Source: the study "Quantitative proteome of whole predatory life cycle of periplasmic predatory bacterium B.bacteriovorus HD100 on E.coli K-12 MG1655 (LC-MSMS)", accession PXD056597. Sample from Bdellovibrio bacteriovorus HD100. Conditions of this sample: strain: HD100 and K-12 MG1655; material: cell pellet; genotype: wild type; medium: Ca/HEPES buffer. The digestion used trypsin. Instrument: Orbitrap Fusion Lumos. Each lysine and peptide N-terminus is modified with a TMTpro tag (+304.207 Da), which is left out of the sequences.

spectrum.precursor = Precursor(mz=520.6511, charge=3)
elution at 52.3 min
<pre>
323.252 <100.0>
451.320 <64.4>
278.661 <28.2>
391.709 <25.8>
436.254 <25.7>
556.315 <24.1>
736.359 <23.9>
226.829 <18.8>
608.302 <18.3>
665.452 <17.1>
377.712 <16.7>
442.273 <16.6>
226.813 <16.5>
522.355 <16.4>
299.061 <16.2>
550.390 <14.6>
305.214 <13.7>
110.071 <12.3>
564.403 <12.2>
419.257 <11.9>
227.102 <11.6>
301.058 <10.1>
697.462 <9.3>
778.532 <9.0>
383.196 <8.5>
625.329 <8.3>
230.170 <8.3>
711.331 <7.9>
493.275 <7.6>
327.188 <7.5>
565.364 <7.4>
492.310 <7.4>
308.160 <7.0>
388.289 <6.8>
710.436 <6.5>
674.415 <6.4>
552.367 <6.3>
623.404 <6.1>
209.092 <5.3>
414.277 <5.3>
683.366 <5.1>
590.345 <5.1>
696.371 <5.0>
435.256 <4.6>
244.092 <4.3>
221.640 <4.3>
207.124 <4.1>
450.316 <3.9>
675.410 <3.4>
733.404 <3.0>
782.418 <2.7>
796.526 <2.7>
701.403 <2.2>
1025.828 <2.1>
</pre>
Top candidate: HNPELTLK
Probability correct: 0.99
Chemical formula: C58[13C]14H120N14[15N]4O19
Share of listed intensity explained: 36%
Bond coverage: 7 of 7
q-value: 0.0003
Species: Bdellovibrio bacteriovorus
Peak labels:
451.320  y1
278.661  b2++
391.709  b4++
556.315  b2
665.452  y3
442.273  b1
305.214  whole tag
110.071  Imm-H
564.403  y2
778.532  y4
383.196  b4-NH3++
327.188  b3++
414.277  a1
221.640  b1++